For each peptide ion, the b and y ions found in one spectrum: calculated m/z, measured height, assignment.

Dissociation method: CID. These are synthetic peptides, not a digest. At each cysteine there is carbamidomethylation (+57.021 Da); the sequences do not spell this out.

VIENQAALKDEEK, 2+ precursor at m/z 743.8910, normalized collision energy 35
213.1598 : 2 <b(2)>
276.1554 : 19 <y(2)>
342.2024 : 4 <b(3)>
405.1980 : 16 <y(3)>
456.2453 : 5 <b(4)>
484.2822 : 4 <b(9)^2+>
516.2720 : 3 <y(9)^2+>
520.2249 : 52 <y(4)>
541.7957 : 1 <b(10)^2+>
573.2935 : 45 <y(10)^2+>
584.3038 : 16 <b(5)>
606.3170 : 1 <b(11)^2+>
637.8148 : 100 <y(11)^2+>
648.3199 : 45 <y(5)>
655.3409 : 11 <b(6)>
670.8383 : 4 <b(12)^2+>
694.3568 : 32 <y(12)^2+>
726.3781 : 20 <b(7)>
761.4039 : 37 <y(6)>
832.4411 : 59 <y(7)>
839.4622 : 14 <b(8)>
903.4782 : 78 <y(8)>
967.5571 : 3 <b(9)>
1031.5367 : 16 <y(9)>
1082.5841 : 40 <b(10)>
1145.5797 : 36 <y(10)>
1211.6266 : 43 <b(11)>
1274.6223 : 41 <y(11)>
1340.6692 : 24 <b(12)>

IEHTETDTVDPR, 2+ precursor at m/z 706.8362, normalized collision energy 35
272.1717 : 81 <y(2)>
380.1928 : 3 <b(3)>
387.1987 : 2 <y(3)>
481.2405 : 2 <b(4)>
585.7729 : 17 <y(10)^2+>
587.3148 : 6 <y(5)>
610.2831 : 5 <b(5)>
650.2942 : 2 <y(11)^2+>
803.3893 : 6 <y(7)>
826.3577 : 5 <b(7)>
927.4054 : 2 <b(8)>
932.4319 : 5 <y(8)>
1026.4739 : 6 <b(9)>
1033.4796 : 7 <y(9)>
1141.5007 : 100 <b(10)>

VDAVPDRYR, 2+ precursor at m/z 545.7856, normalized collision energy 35
175.1190 : 4 <y(1)>
215.1026 : 3 <b(2)>
286.1397 : 7 <b(3)>
338.1823 : 2 <y(2)>
353.6852 : 13 <y(5)^2+>
385.2082 : 3 <b(4)>
403.2194 : 3 <y(6)^2+>
438.7379 : 100 <y(7)^2+>
494.2834 : 9 <y(3)>
496.2514 : 3 <y(8)^2+>
706.3631 : 5 <y(5)>
916.4523 : 2 <b(8)>

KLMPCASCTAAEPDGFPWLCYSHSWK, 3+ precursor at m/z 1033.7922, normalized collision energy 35
373.2268 : 6 <b(3)>
420.2242 : 4 <y(3)>
470.2795 : 2 <b(4)>
525.2325 : 1 <b(9)^2+>
540.7502 : 2 <y(8)^2+>
557.2831 : 4 <y(4)>
560.7510 : 2 <b(10)^2+>
596.2696 : 5 <b(11)^2+>
630.3102 : 2 <b(5)>
633.7899 : 4 <y(9)^2+>
644.3151 : 10 <y(5)>
660.7909 : 5 <b(12)^2+>
682.3162 : 59 <y(10)^2+>
701.3473 : 9 <b(6)>
709.3173 : 4 <b(13)^2+>
755.8505 : 12 <y(11)^2+>
766.8307 : 2 <b(14)^2+>
784.3612 : 31 <y(12)^2+>
788.3793 : 5 <b(7)>
795.3415 : 7 <b(15)^2+>
807.3784 : 11 <y(6)>
841.8746 : 5 <y(13)^2+>
868.8757 : 9 <b(16)^2+>
890.4011 : 73 <y(14)^2+>
917.4020 : 6 <b(17)^2+>
948.4100 : 20 <b(8)>
954.9223 : 11 <y(15)^2+>
967.4091 : 40 <y(7)>
990.4409 : 17 <y(16)^2+>
1010.4417 : 6 <b(18)^2+>
1049.4576 : 4 <b(9)>
1066.9838 : 4 <b(19)^2+>
1076.4833 : 5 <y(18)^2+>
1080.4932 : 21 <y(8)>
1120.4948 : 7 <b(10)>
1146.9990 : 2 <b(20)^2+>
1156.4987 : 5 <y(19)^2+>
1191.5319 : 16 <b(11)>
1200.0146 : 7 <y(20)^2+>
1228.5308 : 2 <b(21)^2+>
1235.5332 : 6 <y(21)^2+>
1266.5724 : 9 <y(9)>
1272.0468 : 4 <b(22)^2+>
1315.5485 : 4 <y(22)^2+>
1320.5745 : 58 <b(12)>
1340.5762 : 9 <b(23)^2+>
1363.6252 : 100 <y(10)>
1384.0922 : 5 <b(24)^2+>
1429.5951 : 11 <y(24)^2+>
1477.1318 : 10 <b(25)^2+>
1486.1372 : 5 <y(25)^2+>
1510.6936 : 4 <y(11)>
1532.6542 : 12 <b(14)>
1567.7151 : 5 <y(12)>
1589.6757 : 4 <b(15)>
1682.7421 : 2 <y(13)>
1736.7440 : 19 <b(16)>
1779.7948 : 15 <y(14)>
1908.8374 : 1 <y(15)>

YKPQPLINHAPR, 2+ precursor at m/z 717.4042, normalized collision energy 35
292.1656 : 2 <b(2)>
343.2088 : 2 <y(3)>
459.2694 : 13 <y(8)^2+>
480.2677 : 2 <y(4)>
517.2769 : 1 <b(4)>
571.8251 : 100 <y(10)^2+>
594.3107 : 4 <y(5)>
635.8726 : 3 <y(11)^2+>
707.3947 : 5 <y(6)>
840.4978 : 1 <b(7)>
917.5316 : 43 <y(8)>
1045.5901 : 1 <y(9)>
1142.6429 : 21 <y(10)>
1162.6367 : 1 <b(10)>

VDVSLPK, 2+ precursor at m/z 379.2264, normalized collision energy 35
215.1026 : 51 <b(2)>
244.1656 : 11 <y(2)>
272.1787 : 2 <y(5)^2+>
314.1711 : 10 <b(3)>
329.6921 : 2 <y(6)^2+>
357.2496 : 8 <y(3)>
401.2031 : 2 <b(4)>
444.2816 : 31 <y(4)>
514.2871 : 4 <b(5)>
543.3501 : 100 <y(5)>
658.3770 : 33 <y(6)>

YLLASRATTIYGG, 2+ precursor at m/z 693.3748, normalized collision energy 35
277.1547 : 12 <b(2)>
296.1241 : 39 <y(3)>
390.2387 : 6 <b(3)>
409.2082 : 12 <y(4)>
419.7245 : 7 <y(8)^2+>
461.2758 : 4 <b(4)>
489.2744 : 4 <b(9)^2+>
510.2558 : 19 <y(5)>
545.8164 : 21 <b(10)^2+>
548.3079 : 4 <b(5)>
555.3011 : 8 <y(11)^2+>
611.3035 : 12 <y(6)>
611.8431 : 4 <y(12)^2+>
627.3481 : 64 <b(11)^2+>
655.8588 : 22 <b(12)^2+>
682.3406 : 2 <y(7)>
704.4090 : 7 <b(6)>
775.4461 : 14 <b(7)>
838.4418 : 5 <y(8)>
876.4938 : 43 <b(8)>
925.4738 : 15 <y(9)>
977.5414 : 25 <b(9)>
996.5109 : 14 <y(10)>
1090.6255 : 100 <b(10)>
1109.5950 : 15 <y(11)>
1253.6888 : 1 <b(11)>

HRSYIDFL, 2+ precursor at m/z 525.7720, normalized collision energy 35
279.1703 : 15 <y(2)>
294.1673 : 5 <b(2)>
329.1770 : 3 <b(5)^2+>
386.6905 : 64 <b(6)^2+>
394.1973 : 2 <y(3)>
460.2247 : 100 <b(7)^2+>
507.2813 : 5 <y(4)>
544.2626 : 4 <b(4)>
657.3467 : 17 <b(5)>
757.3767 : 5 <y(6)>
772.3737 : 35 <b(6)>
913.4778 : 1 <y(7)>
919.4421 : 7 <b(7)>

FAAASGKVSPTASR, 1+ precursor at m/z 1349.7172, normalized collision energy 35
434.2358 : 6 <y(4)>
448.2191 : 5 <b(5)>
505.2405 : 5 <b(6)>
531.2885 : 40 <y(5)>
618.3206 : 36 <y(6)>
633.3355 : 34 <b(7)>
717.3890 : 18 <y(7)>
732.4039 : 100 <b(8)>
819.4359 : 84 <b(9)>
845.4839 : 27 <y(8)>
902.5054 : 54 <y(9)>
916.4887 : 5 <b(10)>
989.5374 : 34 <y(10)>
1017.5364 : 9 <b(11)>
1060.5746 : 30 <y(11)>
1088.5735 : 30 <b(12)>
1131.6117 : 45 <y(12)>
1175.6055 : 75 <b(13)>
1202.6488 : 16 <y(13)>

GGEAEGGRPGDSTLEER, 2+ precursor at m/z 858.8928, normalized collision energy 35
304.1616 : 9 <y(2)>
433.2041 : 1 <y(3)>
444.1725 : 2 <b(5)>
546.2882 : 2 <y(4)>
608.7994 : 2 <y(11)^2+>
637.3102 : 32 <y(12)^2+>
647.3359 : 2 <y(5)>
701.8315 : 2 <y(13)^2+>
714.3165 : 16 <b(8)>
734.3679 : 100 <y(6)>
737.3500 : 29 <y(14)^2+>
801.8713 : 3 <y(15)^2+>
811.3693 : 3 <b(9)>
830.3821 : 3 <y(16)^2+>
983.4177 : 97 <b(11)>
1003.4691 : 31 <y(9)>
1171.4974 : 2 <b(13)>
1284.5815 : 4 <b(14)>
1413.6240 : 13 <b(15)>
1542.6666 : 10 <b(16)>

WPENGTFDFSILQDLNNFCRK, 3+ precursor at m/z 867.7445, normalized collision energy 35
284.1393 : 3 <b(2)>
303.2139 : 2 <y(2)>
362.6816 : 1 <y(5)^2+>
413.1819 : 8 <b(3)>
419.7031 : 2 <y(6)^2+>
463.2446 : 2 <y(3)>
476.2451 : 6 <y(7)^2+>
527.2249 : 2 <b(4)>
533.7585 : 4 <y(8)^2+>
584.2463 : 11 <b(5)>
597.7878 : 4 <y(9)^2+>
610.3130 : 6 <y(4)>
654.3299 : 6 <y(10)^2+>
685.2940 : 4 <b(6)>
710.8719 : 17 <y(11)^2+>
724.3559 : 9 <y(5)>
754.3879 : 17 <y(12)^2+>
827.9221 : 49 <y(13)^2+>
832.3624 : 8 <b(7)>
838.3988 : 12 <y(6)>
885.4356 : 33 <y(14)^2+>
947.3893 : 6 <b(8)>
951.4829 : 12 <y(7)>
958.9698 : 72 <y(15)^2+>
1009.4937 : 33 <y(16)^2+>
1038.0044 : 66 <y(17)^2+>
1066.5099 : 10 <y(8)>
1095.0259 : 100 <y(18)^2+>
1159.5471 : 57 <y(19)^2+>
1181.4899 : 4 <b(10)>
1194.5684 : 10 <y(9)>
1208.0735 : 85 <y(20)^2+>
1228.0604 : 7 <b(20)^2+>
1294.5739 : 6 <b(11)>
1307.6525 : 7 <y(10)>
1407.6580 : 2 <b(12)>
1420.7366 : 9 <y(11)>
1650.7434 : 3 <b(14)>
1654.8370 : 2 <y(13)>